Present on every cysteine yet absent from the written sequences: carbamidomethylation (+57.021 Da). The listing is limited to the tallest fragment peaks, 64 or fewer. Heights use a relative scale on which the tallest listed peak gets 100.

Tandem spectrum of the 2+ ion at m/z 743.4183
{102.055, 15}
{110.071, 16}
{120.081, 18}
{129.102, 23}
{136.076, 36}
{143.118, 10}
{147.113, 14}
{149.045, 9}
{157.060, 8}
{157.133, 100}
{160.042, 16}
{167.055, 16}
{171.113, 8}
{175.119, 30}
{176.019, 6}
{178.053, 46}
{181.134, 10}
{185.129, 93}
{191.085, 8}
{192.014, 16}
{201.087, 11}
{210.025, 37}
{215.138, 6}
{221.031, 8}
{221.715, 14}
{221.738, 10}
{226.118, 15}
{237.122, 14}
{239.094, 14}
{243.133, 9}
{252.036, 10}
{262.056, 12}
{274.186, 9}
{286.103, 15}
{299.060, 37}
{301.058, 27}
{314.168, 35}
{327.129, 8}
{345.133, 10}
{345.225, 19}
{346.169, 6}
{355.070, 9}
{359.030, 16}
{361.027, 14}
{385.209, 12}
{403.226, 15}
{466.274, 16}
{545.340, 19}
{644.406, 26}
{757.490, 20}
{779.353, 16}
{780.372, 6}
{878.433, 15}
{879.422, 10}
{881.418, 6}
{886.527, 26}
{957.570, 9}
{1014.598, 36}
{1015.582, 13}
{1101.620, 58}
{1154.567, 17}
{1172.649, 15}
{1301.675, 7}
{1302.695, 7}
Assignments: [(102.055, "Imm-E"), (143.118, "VA-CO internal"), (157.133, "a2"), (171.113, "VA internal"), (175.119, "y1"), (185.129, "b2"), (201.087, "EA internal"), (215.138, "IE-CO internal"), (243.133, "IE internal"), (274.186, "y2"), (314.168, "b3"), (345.225, "y3"), (385.209, "b4"), (545.340, "y5"), (644.406, "y6"), (757.490, "y7"), (886.527, "y8"), (957.570, "y9"), (1014.598, "y10"), (1101.620, "y11"), (1172.649, "y12")]
Match: AIEASGAEIVTVAVR, probability 99%
Mods: none; Mass error: +1.5 ppm; Intensity explained: 47%; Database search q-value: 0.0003; Precursor neutral mass: 1484.822 Da; Order not shown by the fragments: A1-I2, T11-V12

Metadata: The protease here was trypsin. Mass spectrometer used: Orbitrap Fusion. Peaks come from MaxQuant's processed lists, in which most multiply charged fragments are given as 1+.